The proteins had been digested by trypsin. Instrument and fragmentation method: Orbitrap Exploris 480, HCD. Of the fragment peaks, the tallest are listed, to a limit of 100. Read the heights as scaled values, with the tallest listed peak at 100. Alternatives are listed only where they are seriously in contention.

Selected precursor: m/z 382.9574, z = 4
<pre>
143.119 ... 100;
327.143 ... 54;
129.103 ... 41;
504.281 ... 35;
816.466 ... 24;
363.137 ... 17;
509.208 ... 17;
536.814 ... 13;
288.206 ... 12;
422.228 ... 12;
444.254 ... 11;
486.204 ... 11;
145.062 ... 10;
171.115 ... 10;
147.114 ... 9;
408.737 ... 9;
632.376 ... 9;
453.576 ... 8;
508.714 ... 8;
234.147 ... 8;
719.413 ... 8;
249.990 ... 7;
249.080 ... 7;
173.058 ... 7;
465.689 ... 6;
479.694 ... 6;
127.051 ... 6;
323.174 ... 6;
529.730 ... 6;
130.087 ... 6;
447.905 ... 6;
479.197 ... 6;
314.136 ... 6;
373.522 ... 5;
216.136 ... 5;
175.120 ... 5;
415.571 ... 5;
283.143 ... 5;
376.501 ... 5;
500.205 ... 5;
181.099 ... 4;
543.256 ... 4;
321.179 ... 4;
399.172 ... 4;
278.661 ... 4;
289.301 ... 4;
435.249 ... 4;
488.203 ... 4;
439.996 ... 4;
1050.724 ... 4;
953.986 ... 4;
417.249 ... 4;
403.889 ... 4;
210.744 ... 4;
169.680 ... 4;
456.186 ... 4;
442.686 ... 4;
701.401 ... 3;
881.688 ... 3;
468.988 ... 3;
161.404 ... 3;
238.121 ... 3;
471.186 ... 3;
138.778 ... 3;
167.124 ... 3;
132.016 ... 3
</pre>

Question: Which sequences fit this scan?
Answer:
1. GIDGNGKAPSKSELR: near certain, 99%

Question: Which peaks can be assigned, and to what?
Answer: 143.119 a2; 145.062 internal-DG-CO; 171.115 b2; 173.058 internal-DG; 175.120 y1; 216.136 internal-SK; 288.206 y2; 408.737 y7++; 417.249 y3; 435.249 y8-H2O++; 444.254 y8++; 453.576 y13+++; 504.281 y4; 536.814 y10++; 632.376 y5; 701.401 y6-H2O; 719.413 y6; 816.466 y7